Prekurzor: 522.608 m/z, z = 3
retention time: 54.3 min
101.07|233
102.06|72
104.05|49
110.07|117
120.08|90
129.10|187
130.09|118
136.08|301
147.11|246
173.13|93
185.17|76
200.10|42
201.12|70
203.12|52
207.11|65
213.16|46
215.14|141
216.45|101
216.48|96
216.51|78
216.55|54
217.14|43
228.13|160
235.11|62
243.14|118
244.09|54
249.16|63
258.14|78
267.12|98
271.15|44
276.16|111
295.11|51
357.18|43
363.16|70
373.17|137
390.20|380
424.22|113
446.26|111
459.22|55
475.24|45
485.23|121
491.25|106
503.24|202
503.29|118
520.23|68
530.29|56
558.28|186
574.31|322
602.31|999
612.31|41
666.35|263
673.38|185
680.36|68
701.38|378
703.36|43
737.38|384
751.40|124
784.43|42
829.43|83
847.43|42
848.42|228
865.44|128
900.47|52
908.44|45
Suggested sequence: NRMTVVQAYINEK
Reliability: very high, 99%
Close rivals: none in contention
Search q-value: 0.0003
Source protein: Plasma membrane calcium-transporting ATPase 1 (Atp2b1, G5E829)
Protein positions: 483-495
Neutral mass: 1564.802 Da
Residues the ladder does not order: N1-R2, M3-T4, Y9-I10
Interpreted peaks:
147.11: y1
276.16: y2
390.20: y3
666.35: y5
737.38: y6
865.44: y7
271.15: b2
503.24: b4
602.31: b5
701.38: b6
829.43: b7
900.47: b8
129.10: y1-H2O
130.09: y1-NH3
258.14: y2-H2O
373.17: y3-NH3
847.43: y7-H2O
848.42: y7-NH3
424.22: y7-H2O^2+
485.23: b4-H2O
574.31: a5
673.38: a6
173.13: internal-TV-CO
200.10: internal-QA
201.12: internal-TV
207.11: internal-AY-CO
228.13: internal-VQ
235.11: internal-AY
244.09: internal-NE
357.18: internal-INE
363.16: internal-QAY
101.07: immonium Q
102.06: immonium E
104.05: immonium M
136.08: immonium Y

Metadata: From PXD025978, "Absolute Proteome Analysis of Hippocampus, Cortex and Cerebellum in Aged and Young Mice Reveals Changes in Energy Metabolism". Origin (species): Mus musculus. The sample: strain: C57BL/10J; extract: SDS lysate, MED FASP LysC and trypsin digest. Proteins were subjected to digestion with trypsin. Acquisition details: instrument Q Exactive HF, fragmentation HCD.